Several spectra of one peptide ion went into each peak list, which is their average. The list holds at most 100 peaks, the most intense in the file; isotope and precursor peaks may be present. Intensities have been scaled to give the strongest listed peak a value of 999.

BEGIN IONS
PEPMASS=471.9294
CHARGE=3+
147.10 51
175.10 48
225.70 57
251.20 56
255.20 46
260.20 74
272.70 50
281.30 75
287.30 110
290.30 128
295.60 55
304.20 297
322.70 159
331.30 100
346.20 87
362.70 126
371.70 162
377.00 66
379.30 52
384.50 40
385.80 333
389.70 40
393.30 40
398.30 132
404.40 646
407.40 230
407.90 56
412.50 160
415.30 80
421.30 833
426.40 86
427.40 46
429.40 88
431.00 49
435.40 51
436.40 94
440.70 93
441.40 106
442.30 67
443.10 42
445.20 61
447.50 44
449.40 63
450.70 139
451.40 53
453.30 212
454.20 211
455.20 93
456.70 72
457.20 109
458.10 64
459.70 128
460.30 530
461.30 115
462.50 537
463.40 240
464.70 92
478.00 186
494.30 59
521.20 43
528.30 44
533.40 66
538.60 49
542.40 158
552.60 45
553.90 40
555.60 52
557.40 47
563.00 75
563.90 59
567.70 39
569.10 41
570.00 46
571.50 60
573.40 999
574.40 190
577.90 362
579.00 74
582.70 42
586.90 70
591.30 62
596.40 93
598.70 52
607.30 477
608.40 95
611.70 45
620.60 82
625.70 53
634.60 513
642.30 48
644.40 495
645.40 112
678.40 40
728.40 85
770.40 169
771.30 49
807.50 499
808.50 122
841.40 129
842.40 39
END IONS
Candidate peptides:
* LHQVEYALEAIK	0.99
Modifications: none
Calculated mass: 1412.7664 Da
Explained intensity: 56%
Order taken from the database: L1-H2, V4-E5
Assignments: 147.10 = y1+; 251.20 = b2+; 260.20 = y2+; 287.30 = y5++; 304.20 = b5++; 322.70 = y6++; 331.30 = y3+; 379.30 = b3+; 385.80 = b6++; 404.40 = y7++; 421.30 = b7++; 460.30 = y4+; 478.00 = b8++; 542.40 = b9++; 573.40 = y5+; 574.40 = y5+ 13C; 577.90 = b10++; 607.30 = b5+; 608.40 = b5+ 13C; 634.60 = b11++; 644.40 = y6+; 645.40 = y6+ 13C; 770.40 = b6+; 771.30 = b6+ 13C; 807.50 = y7+; 808.50 = y7+ 13C; 841.40 = b7+; 842.40 = b7+ 13C

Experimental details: Species sampled: Schizosaccharomyces pombe. MS/MS fragmentation: CID. Fragment m/z values are accurate only to about 0.5.